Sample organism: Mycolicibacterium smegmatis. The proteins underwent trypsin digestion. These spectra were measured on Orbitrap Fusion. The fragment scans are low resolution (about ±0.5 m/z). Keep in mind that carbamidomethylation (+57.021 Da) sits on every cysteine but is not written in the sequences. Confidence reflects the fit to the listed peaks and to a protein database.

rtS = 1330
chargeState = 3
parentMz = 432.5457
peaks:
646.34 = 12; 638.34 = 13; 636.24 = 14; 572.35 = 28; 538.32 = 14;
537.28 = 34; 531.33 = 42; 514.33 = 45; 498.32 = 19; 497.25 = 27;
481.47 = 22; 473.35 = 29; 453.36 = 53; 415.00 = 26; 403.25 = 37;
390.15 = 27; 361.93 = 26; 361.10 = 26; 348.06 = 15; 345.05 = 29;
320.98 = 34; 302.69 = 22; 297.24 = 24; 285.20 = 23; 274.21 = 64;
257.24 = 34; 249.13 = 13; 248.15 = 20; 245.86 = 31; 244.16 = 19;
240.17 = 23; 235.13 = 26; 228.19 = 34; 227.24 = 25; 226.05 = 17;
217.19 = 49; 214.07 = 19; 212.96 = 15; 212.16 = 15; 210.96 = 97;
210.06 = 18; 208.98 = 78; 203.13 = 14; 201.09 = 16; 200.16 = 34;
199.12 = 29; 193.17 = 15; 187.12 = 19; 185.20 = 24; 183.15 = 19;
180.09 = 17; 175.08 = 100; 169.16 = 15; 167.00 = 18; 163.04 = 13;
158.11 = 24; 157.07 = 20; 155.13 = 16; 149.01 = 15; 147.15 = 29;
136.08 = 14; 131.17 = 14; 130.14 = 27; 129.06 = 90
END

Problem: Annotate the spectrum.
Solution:
- 175.08: y1
- 274.21: y2
- 403.25: y3
- 531.33: y4
- 646.34: y5
- 200.16: b2
- 183.15: b2-NH3
- 158.11: y1-NH3 or b3++

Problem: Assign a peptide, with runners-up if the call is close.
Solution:
1. AKDFTSDQEVR, secure, 99%

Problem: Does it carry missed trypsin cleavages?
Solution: 1 found, after K2.

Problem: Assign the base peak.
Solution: The peak at m/z 175.08 is assigned to y1, which represents the last residue (R), charge 1+.

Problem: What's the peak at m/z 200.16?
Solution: The signal at m/z 200.16 is annotated b2: the first 2 residues (AK), charge 1+.

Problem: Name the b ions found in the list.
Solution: b2.